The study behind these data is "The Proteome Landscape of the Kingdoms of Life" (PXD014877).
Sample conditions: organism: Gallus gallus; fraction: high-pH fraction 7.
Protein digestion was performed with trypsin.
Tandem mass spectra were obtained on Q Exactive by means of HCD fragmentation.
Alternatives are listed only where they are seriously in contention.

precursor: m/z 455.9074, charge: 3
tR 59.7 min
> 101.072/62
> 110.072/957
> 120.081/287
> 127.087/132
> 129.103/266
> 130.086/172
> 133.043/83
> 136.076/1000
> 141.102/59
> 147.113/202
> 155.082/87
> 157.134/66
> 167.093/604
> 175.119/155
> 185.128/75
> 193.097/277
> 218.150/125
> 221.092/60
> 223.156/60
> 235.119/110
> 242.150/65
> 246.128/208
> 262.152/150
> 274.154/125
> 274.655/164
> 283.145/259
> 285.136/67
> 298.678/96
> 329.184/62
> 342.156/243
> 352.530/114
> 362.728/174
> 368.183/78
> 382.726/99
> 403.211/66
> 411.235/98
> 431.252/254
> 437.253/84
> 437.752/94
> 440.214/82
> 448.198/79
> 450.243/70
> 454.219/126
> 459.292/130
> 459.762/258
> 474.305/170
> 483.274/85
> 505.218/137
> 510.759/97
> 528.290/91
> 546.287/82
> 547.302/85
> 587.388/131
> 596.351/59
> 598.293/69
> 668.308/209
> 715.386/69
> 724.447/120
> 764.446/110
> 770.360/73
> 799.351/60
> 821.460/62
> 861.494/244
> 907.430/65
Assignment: YFH(cam)PPAHLQAK (moderate) / (cam)-YFHPPAHLQAK (very weak)
The peaks do not settle the modification site.
Observed mass: 1364.700 Da
Interpreted peaks, taking the likeliest candidate: imm. Q at 101.072, imm. H at 110.072, imm. F at 120.081, y1-H2O at 129.103, y1-NH3 at 130.086, imm. Y at 136.076, y1 at 147.113, y2 at 218.150, int(LQ) at 242.150, a2 at 283.145, y5++ at 298.678, y3-NH3 at 329.184, int(FH(cam)) at 342.156, y9+++ at 352.530, y7++ at 382.726, int(PPAH) at 403.211, y8++ at 431.252, int(AHLQ) at 450.243, b7++ at 454.219, y4 at 459.292, b3 at 505.218, b8++ at 510.759, y9++ at 528.290, int(PAHLQ) at 547.302, y5 at 596.351, y7 at 764.446, b6 at 770.360, y8 at 861.494, b7 at 907.430